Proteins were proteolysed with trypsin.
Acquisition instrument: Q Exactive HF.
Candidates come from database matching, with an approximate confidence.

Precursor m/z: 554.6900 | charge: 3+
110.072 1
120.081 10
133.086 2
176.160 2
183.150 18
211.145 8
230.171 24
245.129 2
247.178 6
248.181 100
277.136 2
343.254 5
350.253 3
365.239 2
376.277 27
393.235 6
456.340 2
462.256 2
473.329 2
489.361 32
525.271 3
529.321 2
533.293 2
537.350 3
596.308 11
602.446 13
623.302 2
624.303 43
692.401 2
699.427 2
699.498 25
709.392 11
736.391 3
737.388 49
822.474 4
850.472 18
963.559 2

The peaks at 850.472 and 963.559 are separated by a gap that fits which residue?
The spacing of 113.087 matches leucine or isoleucine (L/I), whose residue mass is 113.084.

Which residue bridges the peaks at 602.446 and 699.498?
The interval measures 97.052 and matches proline (P), residue mass 97.053.

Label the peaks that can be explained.
183.150 is int. LP-CO; 211.145 is int. LP; 230.171 is cleaved tag; 350.253 is y4(2+); 365.239 is a1; 376.277 is y1; 393.235 is b1; 489.361 is y2; 525.271 is a2; 596.308 is a3; 602.446 is y3; 624.303 is b3; 699.498 is y4; 709.392 is a4; 737.388 is b4; 822.474 is a5; 850.472 is b5; 963.559 is b6

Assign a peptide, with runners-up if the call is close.
1) (tmt)-YC(cam)ALLLPLLK(tmt) [99%]

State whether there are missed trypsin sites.
The peptide contains none.

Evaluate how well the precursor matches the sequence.
The expected m/z is 554.6858, making the error +7.6 ppm.